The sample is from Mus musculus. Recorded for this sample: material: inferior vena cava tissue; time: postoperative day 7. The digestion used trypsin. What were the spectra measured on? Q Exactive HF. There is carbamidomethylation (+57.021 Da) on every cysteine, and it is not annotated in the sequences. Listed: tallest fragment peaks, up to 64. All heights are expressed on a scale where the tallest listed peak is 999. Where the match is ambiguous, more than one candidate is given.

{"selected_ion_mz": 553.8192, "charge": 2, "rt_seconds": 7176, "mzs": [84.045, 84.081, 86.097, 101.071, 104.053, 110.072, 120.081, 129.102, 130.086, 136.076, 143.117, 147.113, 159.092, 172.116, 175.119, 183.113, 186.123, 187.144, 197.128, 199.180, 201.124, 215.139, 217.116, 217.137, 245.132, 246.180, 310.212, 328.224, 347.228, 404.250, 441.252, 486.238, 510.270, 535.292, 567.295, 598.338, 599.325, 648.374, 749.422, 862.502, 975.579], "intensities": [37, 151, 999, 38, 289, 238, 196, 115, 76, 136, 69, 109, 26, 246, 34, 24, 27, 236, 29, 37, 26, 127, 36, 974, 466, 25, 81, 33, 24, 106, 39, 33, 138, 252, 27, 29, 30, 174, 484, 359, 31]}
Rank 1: MLITIMGTVK
Confidence in the match: strong
Mods: none | Chemical formula: C49H91N11O13S2 | Theoretical neutral mass: 1105.6239 Da | Mass error: -0.1 ppm | Share of listed intensity explained: 79%
Fragment matches: 86.097 is immonium L/I | 217.137 is a2 | 749.422 is y7 | 245.132 is b2 | 862.502 is y8 | 104.053 is immonium M | 535.292 is y5 | 187.144 is internal-IT-28 | 648.374 is y6 | 84.081 is immonium K-17 | 215.139 is internal-IT | 129.102 is y1-18 | 147.113 is y1 | 404.250 is y4 | 310.212 is internal-LIT-18 | 130.086 is y1-17 | 441.252 is b4-18 | 328.224 is internal-LIT | 975.579 is y9 | 197.128 is internal-IT-18 | 201.124 is internal-TV | 246.180 is y2 | 347.228 is y3 | 183.113 is internal-TV-18